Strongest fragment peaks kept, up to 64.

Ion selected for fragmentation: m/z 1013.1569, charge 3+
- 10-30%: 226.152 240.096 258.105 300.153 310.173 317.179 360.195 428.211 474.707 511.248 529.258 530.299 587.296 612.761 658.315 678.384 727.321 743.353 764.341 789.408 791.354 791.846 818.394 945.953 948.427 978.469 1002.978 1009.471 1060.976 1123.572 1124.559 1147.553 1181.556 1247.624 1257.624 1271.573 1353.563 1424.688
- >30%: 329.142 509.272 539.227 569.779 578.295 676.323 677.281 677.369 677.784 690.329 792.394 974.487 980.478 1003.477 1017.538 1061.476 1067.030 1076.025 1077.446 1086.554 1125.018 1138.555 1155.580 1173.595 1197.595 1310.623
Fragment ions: y3 +GQR at 360.195 | y5 +GL at 530.299 | y6 +F at 677.369 | y7 +D at 792.394 | y9 +PK at 1017.538 | y9++ at 509.272 | y11 +SS[+79.9663] at 1271.573 | y13++ +TI at 743.353 | y16++ +YLE at 945.953 | y18++ +DD at 1060.976 | y19++ +K at 1125.018 | y20++ +I at 1181.556 | b3 +VAE at 300.153 | b4 +Q at 428.211 | b5 +T at 529.258 | b6 +F at 676.323 | b7 +I at 789.408 | b10 +KDD at 1147.553 | b11 +Y at 1310.623 | y10-H3PO4 at 1086.554 | y11-H3PO4 at 1173.595 | y11-H3PO4++ at 587.296 | y19-H3PO4++ at 1076.025 | b5-H2O at 511.248 | b6-H2O at 658.315 | b14-H2O++ at 818.394 | precursor-H3PO4+++ at 980.478 | internal PK at 226.152 | internal EQ-H2O at 240.096 | internal EQ at 258.105 | internal AEQ at 329.142 | y18++ isotope at 1061.476
Suggested sequence: VAEQTFIKDDYLETISS[+79.9663]PKDFGLGQR, probability 0.95
PTMs: phosphorylation on S17; Formula: C132H206N33O47P; Matched intensity: 52%; Bond coverage: 15 of 25; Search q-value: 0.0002; Order not fixed by the main ion series: V1-E3, L12-E13, T14-I15, S16-S17, P18-K19, G22-L23, G24-R26

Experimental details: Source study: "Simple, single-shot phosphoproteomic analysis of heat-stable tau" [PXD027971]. Organisms in this study: Macaca mulatta and Rattus norvegicus. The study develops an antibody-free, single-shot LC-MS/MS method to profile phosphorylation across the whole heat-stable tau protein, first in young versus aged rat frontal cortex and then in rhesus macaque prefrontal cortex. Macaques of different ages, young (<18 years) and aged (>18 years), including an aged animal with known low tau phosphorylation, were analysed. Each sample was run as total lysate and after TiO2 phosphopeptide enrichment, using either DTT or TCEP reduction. Recorded for this sample: material: dorsolateral prefrontal cortex; time: 25.3 years of age; age group: aged; extract: heat-stable fraction, TiO2 phosphopeptide enrichment. Digestion of the proteins employed trypsin. Which instrument? Q Exactive.